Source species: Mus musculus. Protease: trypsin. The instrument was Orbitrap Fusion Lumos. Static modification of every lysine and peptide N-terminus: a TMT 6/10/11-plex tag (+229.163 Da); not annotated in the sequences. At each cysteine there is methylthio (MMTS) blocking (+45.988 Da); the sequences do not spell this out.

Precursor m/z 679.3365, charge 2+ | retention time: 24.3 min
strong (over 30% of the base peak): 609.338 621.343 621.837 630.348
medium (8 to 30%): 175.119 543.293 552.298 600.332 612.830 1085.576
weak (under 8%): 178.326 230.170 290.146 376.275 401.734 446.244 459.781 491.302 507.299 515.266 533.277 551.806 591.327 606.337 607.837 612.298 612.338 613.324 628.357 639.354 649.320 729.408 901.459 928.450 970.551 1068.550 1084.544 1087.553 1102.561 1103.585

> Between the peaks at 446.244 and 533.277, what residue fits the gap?
A difference of 87.033 is observed; it matches serine (S), residue mass 87.032.

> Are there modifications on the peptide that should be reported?
Yes, the peptide is modified: phosphorylation on S7.

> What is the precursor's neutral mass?
Result 1356.658 Da; calc: (m/z − 1.00728) × 2.

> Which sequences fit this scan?
SESLRVS[+79.9663]DR, probability 98%

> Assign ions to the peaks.
175.119: y1, 230.170: whole tag, 290.146: y2, 401.734: b5^2, 446.244: b2, 515.266: b3-18, 533.277: b3, 543.293: b8-98^2, 630.348: precursor-98^2, 970.551: b7-98, 1085.576: b8-98

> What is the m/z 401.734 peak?
The peak at m/z 401.734 comes from b5^2, that is, the first 5 residues (SESLR), charge 2+.